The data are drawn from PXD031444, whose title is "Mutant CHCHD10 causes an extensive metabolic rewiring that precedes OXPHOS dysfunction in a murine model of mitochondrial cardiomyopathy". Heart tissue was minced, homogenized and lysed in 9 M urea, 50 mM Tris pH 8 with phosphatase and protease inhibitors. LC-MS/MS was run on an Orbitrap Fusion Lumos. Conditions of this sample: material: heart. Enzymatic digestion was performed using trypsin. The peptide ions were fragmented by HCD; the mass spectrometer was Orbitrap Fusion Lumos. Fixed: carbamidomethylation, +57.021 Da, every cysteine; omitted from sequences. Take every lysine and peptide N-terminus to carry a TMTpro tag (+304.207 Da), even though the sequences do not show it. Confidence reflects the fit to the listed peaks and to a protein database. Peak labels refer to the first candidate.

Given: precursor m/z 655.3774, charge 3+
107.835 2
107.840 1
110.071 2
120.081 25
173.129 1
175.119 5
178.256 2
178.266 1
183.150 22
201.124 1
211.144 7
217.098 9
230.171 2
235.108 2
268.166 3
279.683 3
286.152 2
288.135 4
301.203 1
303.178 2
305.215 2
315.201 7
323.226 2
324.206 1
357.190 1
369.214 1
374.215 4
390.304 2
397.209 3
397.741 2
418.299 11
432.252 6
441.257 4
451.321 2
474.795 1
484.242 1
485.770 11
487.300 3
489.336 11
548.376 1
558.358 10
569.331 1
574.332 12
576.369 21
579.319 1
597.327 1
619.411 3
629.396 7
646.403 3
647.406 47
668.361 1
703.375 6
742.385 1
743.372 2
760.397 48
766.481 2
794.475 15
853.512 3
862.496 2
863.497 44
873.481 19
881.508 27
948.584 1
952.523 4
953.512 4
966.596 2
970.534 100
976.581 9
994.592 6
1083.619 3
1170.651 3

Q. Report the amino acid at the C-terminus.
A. That is arginine (R).

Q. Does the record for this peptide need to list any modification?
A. No.

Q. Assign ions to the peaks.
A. y1 +R at 175.119, y2 +Q at 303.178, y3 +A at 374.215, y4 +L at 487.300, y5 +S at 574.332, y6 +E at 703.375, y7 +G at 760.397, y8 +I at 873.481, y9 +P at 970.534, y9(2+) at 485.770, y10 +L at 1083.619, y11 +S at 1170.651, b1 +L at 418.299, b2 +A at 489.336, b3 +S at 576.369, b4 +A at 647.406, b5 +F at 794.475, b6 +S at 881.508, b7 +L at 994.592, y2-NH3 at 286.152, y3-NH3 at 357.190, y7-H2O at 742.385, y7-NH3 at 743.372, y9-H2O at 952.523, y9-NH3 at 953.512, b3-H2O at 558.358, b4-H2O at 629.396, b6-H2O at 863.497, b7-H2O at 976.581, a1 at 390.304, a3 at 548.376, a4 at 619.411, a5 at 766.481, a6 at 853.512, a7 at 966.596, internal-SL-CO at 173.129, internal-LP-CO at 183.150, internal-SL at 201.124, internal-LP at 211.144, internal-FS-H2O at 217.098, internal-FS at 235.108, internal-PIG at 268.166, internal-PIGE at 397.209, internal-PIGES at 484.242, internal-PIGESL at 597.327, Imm-F at 120.081, cleaved tag at 305.215

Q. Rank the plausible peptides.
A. LASAFSLPIGESLAQR
Assignment confidence: high, 99%

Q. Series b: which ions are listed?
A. b1, b2, b3, b4, b5, b6 and b7.